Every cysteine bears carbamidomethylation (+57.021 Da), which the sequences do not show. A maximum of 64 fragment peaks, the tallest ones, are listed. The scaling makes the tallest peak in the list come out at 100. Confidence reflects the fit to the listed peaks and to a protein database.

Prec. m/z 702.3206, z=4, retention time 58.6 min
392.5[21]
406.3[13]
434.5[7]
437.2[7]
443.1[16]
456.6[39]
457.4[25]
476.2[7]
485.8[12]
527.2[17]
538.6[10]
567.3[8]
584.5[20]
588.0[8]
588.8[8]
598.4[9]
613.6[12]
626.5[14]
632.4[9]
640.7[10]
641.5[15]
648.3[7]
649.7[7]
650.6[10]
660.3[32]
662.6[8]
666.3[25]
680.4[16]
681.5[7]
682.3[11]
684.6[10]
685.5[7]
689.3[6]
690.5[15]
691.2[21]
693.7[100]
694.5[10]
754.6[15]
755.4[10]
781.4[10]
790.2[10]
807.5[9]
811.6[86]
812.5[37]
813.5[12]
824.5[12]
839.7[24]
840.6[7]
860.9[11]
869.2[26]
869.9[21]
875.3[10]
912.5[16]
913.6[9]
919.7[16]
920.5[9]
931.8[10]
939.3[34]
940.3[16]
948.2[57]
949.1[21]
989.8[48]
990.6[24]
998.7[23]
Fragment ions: 811.6 [b8 or y14++], 948.2 [y17++], 869.2 [y15++], 998.7 [y18++], 584.5 [b5], 912.5 [b9], 680.4 [b7-H2O], 641.5 [b6], 406.3 [b8++], 913.6 [b9 iso1], 681.5 [b7-H2O iso1], 437.2 [b4]
Sequences that fit:
1. AHDLFGGLTGTDLQGFHSGGDTECWK, 90%
Modified residues: only the fixed ones
Elemental formula: C122H176N34O41S
Theoretical neutral mass: 2805.2453 Da
Matched intensity: 25%
Bond coverage: 6 of 25
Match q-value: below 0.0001

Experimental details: Sample origin: Cutibacterium granulosum DSM 20700. Digested with trypsin. For these measurements the instrument was Orbitrap Fusion Lumos and fragmentation was done by CID. The fragment scans are low resolution (about ±0.5 m/z).